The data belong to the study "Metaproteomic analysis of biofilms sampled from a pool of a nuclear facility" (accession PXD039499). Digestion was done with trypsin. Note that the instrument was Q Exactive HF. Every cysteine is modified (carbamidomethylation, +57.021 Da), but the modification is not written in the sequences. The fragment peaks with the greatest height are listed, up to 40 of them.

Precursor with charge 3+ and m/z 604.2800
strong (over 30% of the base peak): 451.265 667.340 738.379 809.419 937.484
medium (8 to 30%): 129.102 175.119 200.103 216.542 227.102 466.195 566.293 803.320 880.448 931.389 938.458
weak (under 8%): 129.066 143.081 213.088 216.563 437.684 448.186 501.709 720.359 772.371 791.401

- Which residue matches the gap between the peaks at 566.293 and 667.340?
  A residue mass of 101.048, that of threonine (T), matches the observed gap of 101.047.

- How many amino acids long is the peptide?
  Residues: 17.

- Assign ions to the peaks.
  175.119 -> y1 +R | 451.265 -> y3 +YL | 566.293 -> y4 +D | 667.340 -> y5 +T | 738.379 -> y6 +A | 809.419 -> y7 +A | 880.448 -> y8 +A | 937.484 -> y9 +G | 448.186 -> b4 | 803.320 -> b7 +PEE | 437.684 -> b8^2 +A | 931.389 -> b9 +G | 466.195 -> b9^2 | 501.709 -> b10^2 +A | 720.359 -> y6-18 | 791.401 -> y7-18 | 129.066 -> AG internal | 143.081 -> AA internal | 200.103 -> AGA internal | 213.088 -> DP internal | 227.102 -> PE internal

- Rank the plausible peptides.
  GM(ox)KDPEEAGAAATDYLR
Certainty: 99%

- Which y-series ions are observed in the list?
  y1, y3, y4, y5, y6, y7, y8 and y9.

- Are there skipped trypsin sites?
  1, namely after K3.

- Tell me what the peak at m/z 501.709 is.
  m/z 501.709, ion b10^2, the first 10 residues (GMKDPEEAGA), charge 2+.

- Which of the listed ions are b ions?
  b4, b7, b8, b9 and b10.